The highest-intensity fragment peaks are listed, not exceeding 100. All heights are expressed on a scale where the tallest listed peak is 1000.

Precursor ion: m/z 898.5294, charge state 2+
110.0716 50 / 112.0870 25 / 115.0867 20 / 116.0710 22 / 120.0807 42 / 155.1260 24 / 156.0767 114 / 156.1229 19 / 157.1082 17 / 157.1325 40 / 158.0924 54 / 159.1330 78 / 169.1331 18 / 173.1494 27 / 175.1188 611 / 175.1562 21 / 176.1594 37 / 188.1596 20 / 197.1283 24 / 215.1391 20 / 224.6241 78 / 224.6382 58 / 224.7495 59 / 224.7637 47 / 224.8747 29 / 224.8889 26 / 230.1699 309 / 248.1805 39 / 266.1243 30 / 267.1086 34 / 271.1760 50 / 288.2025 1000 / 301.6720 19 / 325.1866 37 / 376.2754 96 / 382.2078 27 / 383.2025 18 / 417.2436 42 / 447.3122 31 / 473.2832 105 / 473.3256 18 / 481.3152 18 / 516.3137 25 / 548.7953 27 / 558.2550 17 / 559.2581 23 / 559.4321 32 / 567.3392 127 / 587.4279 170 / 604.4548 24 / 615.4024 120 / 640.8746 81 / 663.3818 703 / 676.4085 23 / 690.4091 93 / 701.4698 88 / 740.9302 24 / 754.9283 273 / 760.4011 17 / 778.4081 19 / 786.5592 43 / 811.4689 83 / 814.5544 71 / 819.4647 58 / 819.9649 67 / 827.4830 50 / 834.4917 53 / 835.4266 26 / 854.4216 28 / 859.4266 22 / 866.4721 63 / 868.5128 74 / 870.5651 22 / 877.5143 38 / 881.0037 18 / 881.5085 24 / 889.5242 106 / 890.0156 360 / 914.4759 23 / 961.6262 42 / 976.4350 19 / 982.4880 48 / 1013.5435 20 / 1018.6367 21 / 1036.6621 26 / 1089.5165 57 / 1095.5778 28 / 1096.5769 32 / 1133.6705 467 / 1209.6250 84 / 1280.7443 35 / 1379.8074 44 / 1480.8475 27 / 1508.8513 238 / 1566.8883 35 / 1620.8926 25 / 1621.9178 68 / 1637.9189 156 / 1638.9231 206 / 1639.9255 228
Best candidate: [TMT6plex]-K[TMT6plex]NIFGDFVEIR
Probability correct: 0.99
Elemental formula: C78[13C]8H136N18[15N]2O21 | Intensity explained: 65% | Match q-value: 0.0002 | Source protein: Pyruvate:ferredoxin oxidoreductase (nifJ, A0ABX6NC80) | Protein positions: 49-59 | Organism: Oceanidesulfovibrio marinus
Annotated peaks: 112.0870 -> Imm-R-NH3, 120.0807 -> Imm-F, 157.1082 -> y1-H2O+, 158.0924 -> y1-NH3+, 175.1188 -> y1+, 230.1699 -> whole tag, 271.1760 -> y2-NH3+, 288.2025 -> y2+, 417.2436 -> y3+, 516.3137 -> y4+, 559.4321 -> a1+, 567.3392 -> b6++, 587.4279 -> b1+, 640.8746 -> b7++, 663.3818 -> y5+, 690.4091 -> b8++, 701.4698 -> b2+, 754.9283 -> b9++, 760.4011 -> y6-H2O+, 778.4081 -> y6+, 786.5592 -> a3+, 811.4689 -> b10++, 814.5544 -> b3+, 835.4266 -> y7+, 889.5242 -> prec-H2O++, 890.0156 -> prec-NH3++, 961.6262 -> b4+, 1018.6367 -> b5+, 1095.5778 -> y9+, 1096.5769 -> y9+ M+1, 1133.6705 -> b6+, 1209.6250 -> y10+, 1280.7443 -> b7+, 1379.8074 -> b8+, 1480.8475 -> a9+, 1508.8513 -> b9+

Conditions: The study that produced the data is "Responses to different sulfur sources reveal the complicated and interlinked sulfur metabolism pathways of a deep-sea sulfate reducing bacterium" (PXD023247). Taxonomy: Oceanidesulfovibrio marinus. Recorded for this sample: run type: fraction series; strain: CS1; material: cells. The digest was prepared with trypsin. Acquired on Q Exactive Plus with HCD.